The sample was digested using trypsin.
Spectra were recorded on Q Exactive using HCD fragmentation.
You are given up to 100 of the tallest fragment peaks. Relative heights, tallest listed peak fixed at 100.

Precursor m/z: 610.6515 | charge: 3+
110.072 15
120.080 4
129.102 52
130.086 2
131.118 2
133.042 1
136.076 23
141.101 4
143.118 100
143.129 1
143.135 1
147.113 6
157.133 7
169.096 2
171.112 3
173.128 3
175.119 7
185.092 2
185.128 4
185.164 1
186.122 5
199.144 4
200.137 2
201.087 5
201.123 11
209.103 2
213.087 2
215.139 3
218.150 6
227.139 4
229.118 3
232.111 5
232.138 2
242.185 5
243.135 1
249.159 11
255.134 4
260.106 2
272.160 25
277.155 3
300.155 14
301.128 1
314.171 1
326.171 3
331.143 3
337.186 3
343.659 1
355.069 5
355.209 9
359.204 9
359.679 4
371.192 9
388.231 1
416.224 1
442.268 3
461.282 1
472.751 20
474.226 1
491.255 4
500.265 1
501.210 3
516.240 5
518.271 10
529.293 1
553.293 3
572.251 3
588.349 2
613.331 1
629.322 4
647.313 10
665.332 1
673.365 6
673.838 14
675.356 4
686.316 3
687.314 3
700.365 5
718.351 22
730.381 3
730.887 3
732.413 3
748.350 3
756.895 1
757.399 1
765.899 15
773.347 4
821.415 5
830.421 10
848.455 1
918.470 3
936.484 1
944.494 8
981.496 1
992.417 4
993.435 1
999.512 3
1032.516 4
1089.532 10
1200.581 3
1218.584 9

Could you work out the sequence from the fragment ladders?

For precursor m/z 610.6515 and charge 3+: neutral mass 1828.933 Da.

In the y series, reading runs from the C-terminus and begins at water plus a proton (19.018):
y1 147.113: +128.095 = K
y2 218.150: +71.037 = A
y3 355.209: +137.059 = H
y4 518.271: +163.062 = Y
y5 647.313: +129.042 = E
y6 718.351: +71.038 = A
y8 918.470: +200.119 = a gap that may be L/I + S, or T + V (this step gives no order)
y? 1032.516: +114.046 = possibly N, or G + G
y? 1089.532: +57.016 = G
y? 1218.584: +129.052 = E
Remainder from the last y ion to MH+: 611.36 = a stretch of undetermined residues

With a proton (1.007) as the starting point, the b ladder from the N-terminus reads:
b1 171.112: +170.105 = L/I with the terminal +57.02
b2 300.155: +129.043 = E
b3 371.192: +71.037 = A
b? 999.512: +628.320 = a stretch of undetermined residues

b 371.192 plus y 1218.584 differs from the neutral mass plus two protons by 241.17 = a gap that may be K + L/I (this step gives no order)
b 999.512 plus y 918.470 differs from the neutral mass plus two protons by 87.03 = S
b 999.512 plus y 718.351 differs from the neutral mass plus two protons by 113.08 = L/I

So far the sequence reads (+57.02)-LEA<gap 241.17>EG<gap 114.046>SLAEYHAK, with masses in place of the unread parts. L = Leu or Ile.

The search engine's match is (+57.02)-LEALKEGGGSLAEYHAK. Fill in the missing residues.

Gap 241.17 -> LK (241.179)
Gap 114.046 -> GG (114.043)
Total: 1828.932 Da calculated, 1828.933 Da from the precursor.

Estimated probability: 85%
Interpreted peaks: 110.072 imm H, 129.102 y1-H2O, 130.086 y1-NH3, 136.076 imm Y, 143.118 a1, 147.113 y1, 157.133 internal-AL-CO, 171.112 b1, 185.128 internal-AL, 201.087 internal-EA, 201.123 y2-NH3, 209.103 internal-HA, 218.150 y2, 242.185 internal-LK, 272.160 a2, 300.155 b2, 301.128 internal-YH, 314.171 internal-EAL, 355.209 y3, 359.679 y6^2, 371.192 b3, 416.224 y7^2, 442.268 internal-EALK, 491.255 b10-H2O^2, 500.265 y4-H2O, 501.210 internal-AEYH, 518.271 y4, 647.313 y5, 673.838 y13^2, 718.351 y6, 730.381 y14^2, 730.887 y14^2+i, 756.895 y15-H2O^2, 757.399 y15-H2O^2+i, 765.899 y15^2, 821.415 y16-H2O^2, 830.421 y16^2, 918.470 y8, 981.496 b10-H2O, 999.512 b10, 1032.516 y10, 1089.532 y11, 1218.584 y12